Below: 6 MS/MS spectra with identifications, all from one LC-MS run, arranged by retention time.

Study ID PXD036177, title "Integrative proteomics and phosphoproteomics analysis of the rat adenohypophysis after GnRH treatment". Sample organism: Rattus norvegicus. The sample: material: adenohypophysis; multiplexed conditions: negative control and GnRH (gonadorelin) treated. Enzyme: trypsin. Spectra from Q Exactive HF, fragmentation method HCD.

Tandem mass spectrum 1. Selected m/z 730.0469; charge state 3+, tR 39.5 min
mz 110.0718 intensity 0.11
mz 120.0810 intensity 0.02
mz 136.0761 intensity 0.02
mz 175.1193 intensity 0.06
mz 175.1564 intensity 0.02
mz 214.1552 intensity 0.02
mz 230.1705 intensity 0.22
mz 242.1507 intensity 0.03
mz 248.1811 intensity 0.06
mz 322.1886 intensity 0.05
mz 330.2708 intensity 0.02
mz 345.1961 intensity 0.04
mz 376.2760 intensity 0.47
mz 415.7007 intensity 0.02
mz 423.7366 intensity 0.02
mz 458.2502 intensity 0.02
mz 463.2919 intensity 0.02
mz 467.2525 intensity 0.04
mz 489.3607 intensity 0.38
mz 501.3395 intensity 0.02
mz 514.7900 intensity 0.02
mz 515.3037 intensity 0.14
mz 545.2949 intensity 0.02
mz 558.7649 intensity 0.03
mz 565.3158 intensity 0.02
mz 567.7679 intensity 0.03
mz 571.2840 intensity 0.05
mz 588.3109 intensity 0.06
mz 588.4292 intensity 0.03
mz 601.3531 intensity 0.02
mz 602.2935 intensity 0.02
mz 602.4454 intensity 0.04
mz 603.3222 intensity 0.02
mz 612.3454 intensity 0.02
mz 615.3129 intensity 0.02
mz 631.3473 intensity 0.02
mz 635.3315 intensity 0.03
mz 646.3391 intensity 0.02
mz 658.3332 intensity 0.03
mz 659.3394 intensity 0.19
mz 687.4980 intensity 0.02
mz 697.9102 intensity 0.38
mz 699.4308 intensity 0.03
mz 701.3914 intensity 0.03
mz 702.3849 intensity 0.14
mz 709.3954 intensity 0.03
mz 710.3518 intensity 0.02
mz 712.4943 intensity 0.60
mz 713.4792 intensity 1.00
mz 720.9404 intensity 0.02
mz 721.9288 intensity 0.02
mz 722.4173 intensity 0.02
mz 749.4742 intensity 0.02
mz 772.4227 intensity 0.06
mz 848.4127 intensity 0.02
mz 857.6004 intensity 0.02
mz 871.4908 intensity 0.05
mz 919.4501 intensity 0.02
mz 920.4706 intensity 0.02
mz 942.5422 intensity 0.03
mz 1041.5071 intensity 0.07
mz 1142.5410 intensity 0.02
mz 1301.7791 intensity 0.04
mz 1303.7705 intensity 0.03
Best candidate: [TMT6plex]-GIDPPHSLTPEMIPPSDR [highly likely, 90%]
Monoisotopic mass: 2187.1197 Da
Intensity explained: 16%
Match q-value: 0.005
Observed mass: 2187.119 Da
Identified fragments:
imm(H) 110.0718
y1+ 175.1193
tag ion 230.1705
b6++ 423.7366
b7-H2O++ 458.2502
b7++ 467.2525
b8-H2O++ 514.7900
b3+ 515.3037
b9-H2O++ 565.3158
y5+ 571.2840
b4+ 612.3454
b5+ 709.3954
y9+ 1041.5071
y10+ 1142.5410

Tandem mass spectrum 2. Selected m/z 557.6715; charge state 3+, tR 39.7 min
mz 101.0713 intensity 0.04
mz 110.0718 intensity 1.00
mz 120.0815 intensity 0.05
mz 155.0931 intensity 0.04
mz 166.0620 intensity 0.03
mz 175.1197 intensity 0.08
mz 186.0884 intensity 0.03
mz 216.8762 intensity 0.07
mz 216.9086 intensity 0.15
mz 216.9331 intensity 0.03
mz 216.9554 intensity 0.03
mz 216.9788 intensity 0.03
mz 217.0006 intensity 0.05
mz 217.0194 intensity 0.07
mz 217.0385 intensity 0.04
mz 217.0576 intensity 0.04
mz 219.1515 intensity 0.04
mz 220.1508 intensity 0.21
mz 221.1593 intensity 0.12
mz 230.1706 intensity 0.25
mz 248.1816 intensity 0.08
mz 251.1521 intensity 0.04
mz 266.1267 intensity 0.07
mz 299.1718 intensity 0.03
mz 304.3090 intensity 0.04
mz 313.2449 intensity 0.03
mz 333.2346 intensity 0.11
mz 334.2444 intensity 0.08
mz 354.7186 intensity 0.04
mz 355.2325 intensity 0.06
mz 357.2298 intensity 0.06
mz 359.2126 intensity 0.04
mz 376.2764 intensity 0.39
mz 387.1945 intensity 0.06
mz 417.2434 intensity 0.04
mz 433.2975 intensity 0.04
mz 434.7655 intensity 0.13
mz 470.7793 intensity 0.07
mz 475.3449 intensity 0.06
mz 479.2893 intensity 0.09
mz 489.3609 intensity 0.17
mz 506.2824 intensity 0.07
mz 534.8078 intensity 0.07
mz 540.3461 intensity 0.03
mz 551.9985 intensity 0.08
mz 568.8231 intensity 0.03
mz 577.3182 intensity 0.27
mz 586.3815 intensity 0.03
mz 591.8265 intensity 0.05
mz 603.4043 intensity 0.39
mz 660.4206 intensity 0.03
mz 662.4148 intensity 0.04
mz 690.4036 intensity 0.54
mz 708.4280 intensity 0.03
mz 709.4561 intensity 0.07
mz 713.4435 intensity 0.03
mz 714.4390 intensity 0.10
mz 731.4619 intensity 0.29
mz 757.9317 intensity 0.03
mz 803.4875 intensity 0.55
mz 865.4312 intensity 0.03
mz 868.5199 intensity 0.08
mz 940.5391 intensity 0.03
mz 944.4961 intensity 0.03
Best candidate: [TMT6plex]-EFAILHQNLK[TMT6plex] [almost certain, 99%]
Monoisotopic mass: 1669.9921 Da
Intensity explained: 68%
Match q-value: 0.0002
Observed mass: 1669.993 Da
Identified fragments:
imm(Q) 101.0713
imm(H) 110.0718
imm(F) 120.0815
tag ion 230.1706
LH internal 251.1521
HQ internal 266.1267
b1+ 359.2126
y1+ 376.2764
y5++ 434.7655
b6++ 470.7793
y2+ 489.3609
b2+ 506.2824
b7++ 534.8078
precursor-NH3+++ 551.9985
b3+ 577.3182
y3-NH3+ 586.3815
b8++ 591.8265
y3+ 603.4043
b4+ 690.4036
y4-NH3+ 714.4390
y4+ 731.4619
b5+ 803.4875
y5+ 868.5199
b6+ 940.5391

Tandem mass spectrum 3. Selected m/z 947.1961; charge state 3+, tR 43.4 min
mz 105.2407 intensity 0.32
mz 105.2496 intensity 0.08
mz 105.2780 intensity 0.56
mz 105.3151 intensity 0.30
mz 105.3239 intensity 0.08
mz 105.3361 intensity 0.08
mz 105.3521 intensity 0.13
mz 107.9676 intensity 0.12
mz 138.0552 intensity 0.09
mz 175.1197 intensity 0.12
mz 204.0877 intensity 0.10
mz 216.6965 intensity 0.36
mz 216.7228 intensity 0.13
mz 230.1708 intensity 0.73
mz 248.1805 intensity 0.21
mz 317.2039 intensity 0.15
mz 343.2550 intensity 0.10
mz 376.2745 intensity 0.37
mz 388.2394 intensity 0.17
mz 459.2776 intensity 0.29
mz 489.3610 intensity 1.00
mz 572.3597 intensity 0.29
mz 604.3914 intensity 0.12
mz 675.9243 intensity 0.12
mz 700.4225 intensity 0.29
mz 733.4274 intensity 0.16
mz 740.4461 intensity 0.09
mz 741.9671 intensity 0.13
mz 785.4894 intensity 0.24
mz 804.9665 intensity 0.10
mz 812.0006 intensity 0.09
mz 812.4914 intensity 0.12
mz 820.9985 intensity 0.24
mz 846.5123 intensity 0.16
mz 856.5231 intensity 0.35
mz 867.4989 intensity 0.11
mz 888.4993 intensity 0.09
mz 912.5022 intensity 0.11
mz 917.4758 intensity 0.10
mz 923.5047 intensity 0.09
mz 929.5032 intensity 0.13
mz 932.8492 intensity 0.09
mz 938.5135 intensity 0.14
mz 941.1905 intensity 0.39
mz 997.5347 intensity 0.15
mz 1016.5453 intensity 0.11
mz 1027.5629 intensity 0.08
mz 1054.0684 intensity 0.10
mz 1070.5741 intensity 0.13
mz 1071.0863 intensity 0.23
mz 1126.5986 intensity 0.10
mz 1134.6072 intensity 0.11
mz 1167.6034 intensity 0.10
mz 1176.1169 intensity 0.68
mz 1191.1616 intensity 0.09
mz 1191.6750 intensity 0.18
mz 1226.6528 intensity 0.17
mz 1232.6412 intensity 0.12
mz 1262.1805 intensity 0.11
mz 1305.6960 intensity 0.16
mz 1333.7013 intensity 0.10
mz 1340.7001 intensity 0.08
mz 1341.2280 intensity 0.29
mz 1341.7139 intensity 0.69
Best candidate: [TMT6plex]-SAALQSTQSQEEFK[TMT6plex]LEDLK[TMT6plex] [almost certain, 99%]
Monoisotopic mass: 2838.5583 Da
Intensity explained: 50%
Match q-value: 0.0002
Observed mass: 2838.566 Da
Identified fragments:
tag ion 230.1708
b1+ 317.2039
y1+ 376.2745
b2+ 388.2394
b3+ 459.2776
y2+ 489.3610
b4+ 572.3597
y3+ 604.3914
y7++ 675.9243
b5+ 700.4225
y4+ 733.4274
y8++ 740.4461
y9++ 804.9665
y5+ 846.5123
b7+ 888.4993
y11++ 912.5022
precursor-H2O+++ 941.1905
b14++ 997.5347
b8+ 1016.5453
b15++ 1054.0684
y14++ 1070.5741
y15++ 1134.6072
b17-NH3++ 1167.6034
b17++ 1176.1169
y16++ 1191.1616
y17++ 1226.6528
b18++ 1232.6412
y18++ 1262.1805

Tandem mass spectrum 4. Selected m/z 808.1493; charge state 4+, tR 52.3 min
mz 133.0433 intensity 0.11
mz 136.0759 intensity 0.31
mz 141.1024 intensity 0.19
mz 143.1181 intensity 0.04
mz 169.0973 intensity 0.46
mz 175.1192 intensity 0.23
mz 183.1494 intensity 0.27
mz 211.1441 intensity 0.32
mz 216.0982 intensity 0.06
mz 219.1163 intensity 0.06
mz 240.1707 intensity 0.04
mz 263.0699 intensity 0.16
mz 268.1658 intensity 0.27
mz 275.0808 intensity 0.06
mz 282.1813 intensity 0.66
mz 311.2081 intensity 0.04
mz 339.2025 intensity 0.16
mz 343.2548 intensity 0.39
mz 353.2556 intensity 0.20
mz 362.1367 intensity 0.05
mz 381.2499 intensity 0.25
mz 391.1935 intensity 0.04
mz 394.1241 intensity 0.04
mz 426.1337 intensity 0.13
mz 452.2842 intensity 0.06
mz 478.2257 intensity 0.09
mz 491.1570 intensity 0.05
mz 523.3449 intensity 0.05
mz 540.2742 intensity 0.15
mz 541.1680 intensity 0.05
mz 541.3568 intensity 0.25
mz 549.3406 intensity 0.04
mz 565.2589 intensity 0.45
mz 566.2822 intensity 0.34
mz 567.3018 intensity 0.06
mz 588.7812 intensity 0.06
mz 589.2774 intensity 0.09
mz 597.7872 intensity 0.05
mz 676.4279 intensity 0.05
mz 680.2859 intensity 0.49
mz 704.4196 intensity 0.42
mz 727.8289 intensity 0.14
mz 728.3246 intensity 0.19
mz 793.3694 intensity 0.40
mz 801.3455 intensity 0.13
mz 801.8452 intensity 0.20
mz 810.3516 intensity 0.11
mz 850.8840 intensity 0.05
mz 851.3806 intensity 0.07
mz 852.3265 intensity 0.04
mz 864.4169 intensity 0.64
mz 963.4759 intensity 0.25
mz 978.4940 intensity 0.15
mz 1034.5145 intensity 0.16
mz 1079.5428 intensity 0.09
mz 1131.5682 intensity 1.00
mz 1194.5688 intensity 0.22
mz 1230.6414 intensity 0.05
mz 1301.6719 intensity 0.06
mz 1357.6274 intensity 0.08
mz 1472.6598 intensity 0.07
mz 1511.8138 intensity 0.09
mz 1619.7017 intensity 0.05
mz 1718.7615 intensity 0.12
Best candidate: [TMT6plex]-LPTYC[Carbamidomethyl]NTDYDM[Oxidation]VPLAVPAVALDSSTDR [almost certain, 99%]
Monoisotopic mass: 3228.5522 Da
Intensity explained: 79%
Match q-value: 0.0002
Observed mass: 3228.568 Da
Identified fragments:
imm(C(cam)) 133.0433
imm(Y) 136.0759
PA-CO internal 141.1024
PA internal 169.0973
y1+ 175.1192
PL-CO internal 183.1494
PL internal 211.1441
NT internal 216.0982
DM[Oxidation] internal 263.0699
AVP internal 268.1658
C[Carbamidomethyl]N internal 275.0808
PLA internal 282.1813
AVPA internal 339.2025
b1+ 343.2548
DM[Oxidation]V internal 362.1367
VPLA internal 381.2499
y3+ 391.1935
DYD internal 394.1241
YDM[Oxidation] internal 426.1337
PAVAL internal 452.2842
y4+ 478.2257
C[Carbamidomethyl]NTD internal 491.1570
b3-H2O+ 523.3449
b3+ 541.3568
PLAVPA internal 549.3406
y5+ 565.2589
y11++ 566.2822
a4+ 676.4279
y6+ 680.2859
b4+ 704.4196
y7+ 793.3694
y9+ 963.4759
b6+ 978.4940
y10+ 1034.5145
b7+ 1079.5428
y11+ 1131.5682
b8+ 1194.5688
y12+ 1230.6414
y13+ 1301.6719
b9+ 1357.6274
b10+ 1472.6598
y15+ 1511.8138
b11+ 1619.7017
b12+ 1718.7615

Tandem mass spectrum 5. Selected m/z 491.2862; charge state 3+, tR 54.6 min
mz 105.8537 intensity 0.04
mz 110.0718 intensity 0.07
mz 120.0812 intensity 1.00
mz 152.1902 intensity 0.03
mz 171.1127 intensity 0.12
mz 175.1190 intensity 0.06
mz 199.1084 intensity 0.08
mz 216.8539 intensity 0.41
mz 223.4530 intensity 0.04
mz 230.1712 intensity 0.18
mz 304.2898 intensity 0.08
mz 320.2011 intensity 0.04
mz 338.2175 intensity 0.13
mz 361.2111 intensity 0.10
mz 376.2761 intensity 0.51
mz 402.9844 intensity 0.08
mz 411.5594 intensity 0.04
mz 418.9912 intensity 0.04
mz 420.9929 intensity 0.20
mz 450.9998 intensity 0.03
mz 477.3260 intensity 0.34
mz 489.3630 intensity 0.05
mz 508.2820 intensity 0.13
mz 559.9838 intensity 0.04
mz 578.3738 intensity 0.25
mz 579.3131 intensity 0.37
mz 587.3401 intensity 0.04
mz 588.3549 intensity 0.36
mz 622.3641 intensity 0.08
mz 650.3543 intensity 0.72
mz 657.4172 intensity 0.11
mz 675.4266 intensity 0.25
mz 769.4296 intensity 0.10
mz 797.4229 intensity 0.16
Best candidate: [TMT6plex]-MFAAFPTTK[TMT6plex] [almost certain, 99%]
Monoisotopic mass: 1470.8311 Da
Intensity explained: 74%
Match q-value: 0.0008
Observed mass: 1470.837 Da
Identified fragments:
imm(F) 120.0812
PT-CO internal 171.1127
PT internal 199.1084
tag ion 230.1712
y4++ 338.2175
b1+ 361.2111
y1+ 376.2761
y2+ 477.3260
b2+ 508.2820
y3+ 578.3738
b3+ 579.3131
a4+ 622.3641
b4+ 650.3543
y4-H2O+ 657.4172
y4+ 675.4266
a5+ 769.4296
b5+ 797.4229

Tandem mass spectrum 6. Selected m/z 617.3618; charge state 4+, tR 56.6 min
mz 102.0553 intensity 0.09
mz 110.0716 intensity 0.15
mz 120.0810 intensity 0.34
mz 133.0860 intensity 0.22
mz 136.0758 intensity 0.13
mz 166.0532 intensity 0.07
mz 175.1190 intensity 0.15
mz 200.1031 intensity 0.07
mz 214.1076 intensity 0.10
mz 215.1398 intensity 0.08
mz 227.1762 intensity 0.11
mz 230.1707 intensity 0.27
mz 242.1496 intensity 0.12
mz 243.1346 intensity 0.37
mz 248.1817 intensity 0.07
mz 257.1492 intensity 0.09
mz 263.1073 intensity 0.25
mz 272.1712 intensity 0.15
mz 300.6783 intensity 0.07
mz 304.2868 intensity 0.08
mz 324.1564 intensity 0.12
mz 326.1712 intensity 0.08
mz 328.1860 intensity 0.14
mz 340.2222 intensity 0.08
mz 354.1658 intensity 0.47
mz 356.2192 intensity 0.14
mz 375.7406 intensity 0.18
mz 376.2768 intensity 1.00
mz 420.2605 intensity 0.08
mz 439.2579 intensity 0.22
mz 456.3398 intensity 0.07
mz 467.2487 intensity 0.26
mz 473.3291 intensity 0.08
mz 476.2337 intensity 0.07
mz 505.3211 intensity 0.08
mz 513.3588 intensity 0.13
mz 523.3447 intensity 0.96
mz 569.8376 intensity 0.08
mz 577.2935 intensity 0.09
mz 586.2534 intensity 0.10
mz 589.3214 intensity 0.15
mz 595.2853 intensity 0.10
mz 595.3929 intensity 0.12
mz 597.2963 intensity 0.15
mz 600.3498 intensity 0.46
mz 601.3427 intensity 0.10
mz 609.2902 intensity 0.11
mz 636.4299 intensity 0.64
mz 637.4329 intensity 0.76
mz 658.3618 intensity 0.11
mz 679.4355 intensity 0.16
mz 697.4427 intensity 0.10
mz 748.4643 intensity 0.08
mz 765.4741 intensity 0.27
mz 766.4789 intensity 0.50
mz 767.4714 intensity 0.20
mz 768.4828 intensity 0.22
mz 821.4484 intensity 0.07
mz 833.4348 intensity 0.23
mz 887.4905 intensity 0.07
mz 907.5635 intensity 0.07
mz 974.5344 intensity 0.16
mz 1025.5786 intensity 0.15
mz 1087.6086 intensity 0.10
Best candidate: [TMT6plex]-LLGPSAAADILQLSSSLPLQSR [highly likely, 90%]
Monoisotopic mass: 2465.4056 Da
Intensity explained: 17%
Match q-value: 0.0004
Observed mass: 2465.418 Da
Identified fragments:
y1+ 175.1190
tag ion 230.1707
y5++ 300.6783
b2+ 456.3398
b3+ 513.3588
y5+ 600.3498
b5-H2O+ 679.4355
b5+ 697.4427
b6+ 768.4828
y8+ 887.4905
y9+ 974.5344
b9+ 1025.5786
y10+ 1087.6086